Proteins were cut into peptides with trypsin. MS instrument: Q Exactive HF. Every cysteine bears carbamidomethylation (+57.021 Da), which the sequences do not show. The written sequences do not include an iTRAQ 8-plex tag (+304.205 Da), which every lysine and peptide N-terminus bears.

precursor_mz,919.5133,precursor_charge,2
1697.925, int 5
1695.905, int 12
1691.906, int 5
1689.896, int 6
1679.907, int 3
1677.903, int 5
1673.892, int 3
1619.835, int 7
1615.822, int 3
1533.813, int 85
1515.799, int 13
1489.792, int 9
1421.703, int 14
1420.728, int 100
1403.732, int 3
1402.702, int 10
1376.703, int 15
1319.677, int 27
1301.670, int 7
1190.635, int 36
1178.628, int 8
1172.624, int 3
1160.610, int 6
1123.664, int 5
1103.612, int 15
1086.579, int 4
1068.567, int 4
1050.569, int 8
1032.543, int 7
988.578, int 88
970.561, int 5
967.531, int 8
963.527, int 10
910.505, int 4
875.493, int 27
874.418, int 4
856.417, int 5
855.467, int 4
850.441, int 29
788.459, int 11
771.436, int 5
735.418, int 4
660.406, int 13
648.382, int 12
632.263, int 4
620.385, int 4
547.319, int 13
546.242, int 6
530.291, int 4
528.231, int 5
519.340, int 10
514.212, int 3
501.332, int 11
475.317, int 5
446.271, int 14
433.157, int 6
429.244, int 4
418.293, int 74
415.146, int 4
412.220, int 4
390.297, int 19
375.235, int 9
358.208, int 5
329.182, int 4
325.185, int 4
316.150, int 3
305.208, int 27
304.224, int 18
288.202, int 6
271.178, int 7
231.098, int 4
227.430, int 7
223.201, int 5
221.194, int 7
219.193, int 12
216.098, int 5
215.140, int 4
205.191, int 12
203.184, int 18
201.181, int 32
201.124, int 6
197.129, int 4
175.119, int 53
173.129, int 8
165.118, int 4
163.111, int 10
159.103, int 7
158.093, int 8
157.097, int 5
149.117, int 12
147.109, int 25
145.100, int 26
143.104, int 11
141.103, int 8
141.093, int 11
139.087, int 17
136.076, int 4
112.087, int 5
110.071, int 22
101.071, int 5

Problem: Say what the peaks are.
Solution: 1420.728: y13 | 988.578: y9 | 418.293: b1 | 175.119: y1 | 1190.635: y11 | 850.441: b5 | 1319.677: y12 | 875.493: y8 | 390.297: a1 | 1103.612: y10 | 446.271: y4 | 660.406: y6 | 547.319: y5 | 648.382: b3 | 501.332: b2-H2O | 788.459: y7 | 519.340: b2 | 1402.702: y13-H2O | 963.527: b6 | 375.235: y3 | 158.093: y1-NH3 | 173.129: int(LS-CO) | 1050.569: b7 | 1178.628: b8 | 1032.543: b7-H2O | 1301.670: y12-H2O | 271.178: y2-NH3 | 288.202: y2 | 433.157: int(TESD) | 1160.610: b8-H2O | 201.124: int(LS) | 216.098: int(SQ) | 101.071: Q immonium | 358.208: y3-NH3 | 970.561: y9-H2O | 771.436: y7-NH3 | 112.087: R-NH3 immonium | 329.182: int(LSQ) | 910.505: precursor-H2O 2+ | 735.418: b4 | 1086.579: y10-NH3 | 429.244: y4-NH3 | 620.385: a3 | 197.129: int(LT-H2O) | 231.098: int(TE) | 530.291: y5-NH3 | 215.140: int(LT) | 316.150: int(SDL) | 1172.624: y11-H2O

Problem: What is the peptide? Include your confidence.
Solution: ITESDLSQLTASIR
Confidence: 99%
Alternative assignments: nothing close